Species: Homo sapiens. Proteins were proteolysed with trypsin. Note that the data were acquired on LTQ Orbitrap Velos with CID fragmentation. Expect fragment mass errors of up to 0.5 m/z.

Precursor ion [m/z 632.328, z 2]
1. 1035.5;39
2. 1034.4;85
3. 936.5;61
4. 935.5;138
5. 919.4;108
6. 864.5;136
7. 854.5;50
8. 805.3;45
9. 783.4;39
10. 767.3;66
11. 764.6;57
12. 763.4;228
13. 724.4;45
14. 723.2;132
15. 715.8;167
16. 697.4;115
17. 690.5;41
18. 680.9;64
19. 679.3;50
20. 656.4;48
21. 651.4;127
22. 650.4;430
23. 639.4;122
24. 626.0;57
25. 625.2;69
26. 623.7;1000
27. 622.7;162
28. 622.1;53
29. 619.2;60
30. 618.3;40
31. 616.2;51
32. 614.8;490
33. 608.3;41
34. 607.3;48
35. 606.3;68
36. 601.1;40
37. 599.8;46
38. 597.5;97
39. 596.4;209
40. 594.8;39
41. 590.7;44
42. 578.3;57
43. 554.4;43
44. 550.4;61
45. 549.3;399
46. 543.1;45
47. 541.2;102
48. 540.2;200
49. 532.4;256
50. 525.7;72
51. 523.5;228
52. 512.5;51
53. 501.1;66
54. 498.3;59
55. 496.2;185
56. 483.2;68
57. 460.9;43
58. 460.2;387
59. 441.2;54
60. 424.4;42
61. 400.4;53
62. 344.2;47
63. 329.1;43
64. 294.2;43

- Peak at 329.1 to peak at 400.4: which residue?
  The gap amounts to 71.3; the matching residue is alanine (A) at residue mass 71.0.

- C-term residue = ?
  Lysine, K.

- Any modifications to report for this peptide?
  Modified: yes (oxidation on M11).

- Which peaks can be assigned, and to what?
  - y2+, 294.2
- b3+, 329.1
- b4+, 400.4
- b5-H2O+, 483.2
- y10-H2O++, 523.5
- y10++ or y5-NH3+, 532.4
- y5+, 549.3
- y5+ isotope, 550.4
- b6-H2O+, 596.4
- b6-H2O+ isotope, 597.5
- prec-H2O++, 623.7
- y6+, 650.4
- y6+ isotope, 651.4
- b7-H2O+, 697.4
- y7+, 763.4
- y8+, 864.5
- y9+, 935.5
- y9+ isotope, 936.5

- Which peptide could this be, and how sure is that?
  SIQATLTPSAM[Oxidation]K (99%)

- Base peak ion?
  m/z: 623.7 | Ion: prec-H2O++ | Description: the whole peptide after loss of water